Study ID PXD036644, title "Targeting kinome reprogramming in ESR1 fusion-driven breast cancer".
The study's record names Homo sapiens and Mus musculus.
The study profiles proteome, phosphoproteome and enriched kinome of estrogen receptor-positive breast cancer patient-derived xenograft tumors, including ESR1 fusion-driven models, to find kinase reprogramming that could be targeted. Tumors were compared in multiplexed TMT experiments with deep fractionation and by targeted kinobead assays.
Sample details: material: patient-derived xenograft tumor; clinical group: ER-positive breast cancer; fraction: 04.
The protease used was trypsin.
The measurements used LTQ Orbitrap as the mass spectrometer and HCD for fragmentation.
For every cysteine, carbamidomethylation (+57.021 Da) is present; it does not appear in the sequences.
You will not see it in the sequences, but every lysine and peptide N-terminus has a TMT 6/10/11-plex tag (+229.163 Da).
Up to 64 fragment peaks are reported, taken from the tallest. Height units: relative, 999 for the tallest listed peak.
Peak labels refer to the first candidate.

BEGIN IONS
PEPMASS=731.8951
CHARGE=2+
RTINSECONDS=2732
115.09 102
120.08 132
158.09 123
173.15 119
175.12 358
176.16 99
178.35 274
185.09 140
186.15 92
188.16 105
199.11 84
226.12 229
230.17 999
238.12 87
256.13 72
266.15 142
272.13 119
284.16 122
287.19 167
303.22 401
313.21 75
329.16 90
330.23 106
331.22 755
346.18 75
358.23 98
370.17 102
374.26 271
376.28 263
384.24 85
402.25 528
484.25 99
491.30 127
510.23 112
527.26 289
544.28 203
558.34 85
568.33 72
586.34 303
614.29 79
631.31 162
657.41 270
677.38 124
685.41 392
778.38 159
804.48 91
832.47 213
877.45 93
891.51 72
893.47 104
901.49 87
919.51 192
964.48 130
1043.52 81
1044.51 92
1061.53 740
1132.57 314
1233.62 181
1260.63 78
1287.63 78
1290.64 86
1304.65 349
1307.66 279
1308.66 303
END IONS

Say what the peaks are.
tag ion 230.17, b1 331.22, y10 1061.53, b2 402.25, a1 303.22, b5 685.41, y1 175.12, y11 1132.57, b4 586.34, y5-NH3 527.26, a2 374.26, a5 657.41, b6 832.47, y5 544.28, b7 919.51, y6 631.31, y7 778.38, internal-PSV-H2O 266.15, internal-PS 185.09, imm. F 120.08, y9 964.48, y1-NH3 158.09, internal-PSV 284.16, y2-NH3 272.13, internal-PTGN 370.17, y8 877.45, y10-NH3 1044.51, a6 804.48, y3-NH3 329.16, b7-H2O 901.49, internal-APS-H2O 238.12, b2-H2O 384.24, a4 558.34, internal-PT 199.11, y10-H2O 1043.52, y6-NH3 614.29, y3 346.18, internal-APS 256.13, b4-H2O 568.33, a7 891.51

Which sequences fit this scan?
TAPSVFSPTGNR [secure]

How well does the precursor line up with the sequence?
Expected m/z 731.8962; deviation -1.5 ppm.